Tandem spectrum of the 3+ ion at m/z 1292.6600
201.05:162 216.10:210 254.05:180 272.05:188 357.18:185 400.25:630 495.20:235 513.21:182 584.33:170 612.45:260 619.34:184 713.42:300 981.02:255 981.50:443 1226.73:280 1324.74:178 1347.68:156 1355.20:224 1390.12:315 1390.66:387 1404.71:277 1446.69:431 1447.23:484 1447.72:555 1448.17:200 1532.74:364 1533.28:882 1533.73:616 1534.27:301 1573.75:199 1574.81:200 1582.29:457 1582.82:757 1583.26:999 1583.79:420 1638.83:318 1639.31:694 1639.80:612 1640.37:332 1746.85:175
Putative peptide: VTPSSKIVGDLAQFMVQNGLSRAEAEAQAEELSFPR
Match confidence: 90%
Competing matches: -
Molecular formula: C168H271N47O56S
Precursor mass error: +1.5 ppm
Bonds covered: 11 of 35
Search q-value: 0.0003
Organism: Homo sapiens
Neutral mass: 3874.958 Da
Residues the ladder does not order: V1-T2, P3-S4, S5-K6, G9-D10, A12-N18, G19-E24, A25-E31, L32-F34, P35-R36
Matched peaks: 272.05 (y2+); 619.34 (y5+); 1347.68 (y12+); 981.02 (y18++); 1390.66 (y25++); 1446.69 (y26++); 1532.74 (y28++); 1582.29 (y29++); 1639.31 (y30++); 1746.85 (y32++); 201.05 (b2+); 713.42 (b7+); 254.05 (y2-H2O+ or y4++); 357.18 (b7++ or a4+); 1573.75 (y29-NH3++ or y29-H2O++)

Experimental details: The sample analysed here came from Homo sapiens. The protease used was trypsin. Fragmentation: HCD; instrument: LTQ Orbitrap. Fragments were measured at unit resolution, so match them within 0.5 m/z.